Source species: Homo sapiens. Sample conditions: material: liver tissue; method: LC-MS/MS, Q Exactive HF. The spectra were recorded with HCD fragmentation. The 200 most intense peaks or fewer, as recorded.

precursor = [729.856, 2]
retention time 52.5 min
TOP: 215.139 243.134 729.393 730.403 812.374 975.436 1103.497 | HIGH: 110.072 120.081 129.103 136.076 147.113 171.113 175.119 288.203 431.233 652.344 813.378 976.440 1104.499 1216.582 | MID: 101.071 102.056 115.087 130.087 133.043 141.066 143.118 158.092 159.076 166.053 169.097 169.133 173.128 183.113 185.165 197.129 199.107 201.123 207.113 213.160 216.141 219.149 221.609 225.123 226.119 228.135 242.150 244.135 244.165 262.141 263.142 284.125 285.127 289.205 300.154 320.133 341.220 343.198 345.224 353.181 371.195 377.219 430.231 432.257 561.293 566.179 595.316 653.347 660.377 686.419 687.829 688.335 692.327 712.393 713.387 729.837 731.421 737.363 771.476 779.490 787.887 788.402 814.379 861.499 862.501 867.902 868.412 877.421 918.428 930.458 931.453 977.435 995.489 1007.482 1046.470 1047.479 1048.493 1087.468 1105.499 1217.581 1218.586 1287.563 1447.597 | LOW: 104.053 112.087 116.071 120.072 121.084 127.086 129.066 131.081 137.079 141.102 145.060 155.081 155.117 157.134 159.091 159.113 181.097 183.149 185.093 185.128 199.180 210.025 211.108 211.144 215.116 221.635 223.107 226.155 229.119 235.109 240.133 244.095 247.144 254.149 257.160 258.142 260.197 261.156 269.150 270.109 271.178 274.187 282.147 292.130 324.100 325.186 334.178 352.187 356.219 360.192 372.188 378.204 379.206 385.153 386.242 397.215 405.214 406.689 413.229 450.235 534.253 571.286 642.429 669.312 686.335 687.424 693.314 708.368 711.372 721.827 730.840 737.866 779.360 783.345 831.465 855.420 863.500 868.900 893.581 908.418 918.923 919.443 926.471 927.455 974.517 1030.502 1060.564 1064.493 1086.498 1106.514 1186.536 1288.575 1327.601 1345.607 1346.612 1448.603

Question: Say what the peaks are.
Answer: y1 = 175.12, y2 = 274.19, y3 = 345.22, y4 = 432.26, y5 = 595.32, y6 = 652.34, y7 = 812.37, y7++ = 406.69, y8 = 975.44, y9 = 1046.47, y10 = 1103.50, y11 = 1216.58, y12 = 1345.61, b2 = 243.13, b3 = 356.22, y1-NH3 = 158.09, y2-NH3 = 257.16, y12-H2O = 1327.60, b2-H2O = 225.12, a2 = 215.14, int. GA-CO = 101.07, int. GA = 129.07, int. SA-CO = 131.08, int. SA-H2O = 141.07, int. LG-CO = 143.12, int. SA = 159.08, int. LG = 171.11, int. AY-CO = 207.11, int. AY = 235.11, int. LGA = 242.15, int. ELG-H2O = 282.15, int. GAY = 292.13, int. ELG = 300.15, int. YC(+57.02) = 324.10, int. ELGA = 371.20, int. LGAY = 405.21, imm E = 102.06, imm R-NH3 = 112.09, imm C(cam) = 133.04, imm Y = 136.08, imm Y isotope = 137.08, a2 isotope = 216.14, b2 isotope = 244.14, y6 isotope = 653.35, y7 isotope = 813.38, y7 2nd isotope = 814.38, y8 isotope = 976.44, y8 2nd isotope = 977.44, y9 isotope = 1047.48, y10 isotope = 1104.50, y10 2nd isotope = 1105.50, y11 isotope = 1217.58, y11 2nd isotope = 1218.59, y12 isotope = 1346.61

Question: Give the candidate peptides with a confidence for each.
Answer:
1. LELGAYC(+57.02)GYSAVR (prob. 99%)

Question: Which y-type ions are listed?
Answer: y1, y2, y3, y4, y5, y6, y7, y8, y9, y10, y11 and y12.

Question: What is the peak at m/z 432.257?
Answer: m/z 432.257 represents y4, namely the last 4 residues (SAVR), charge 1+.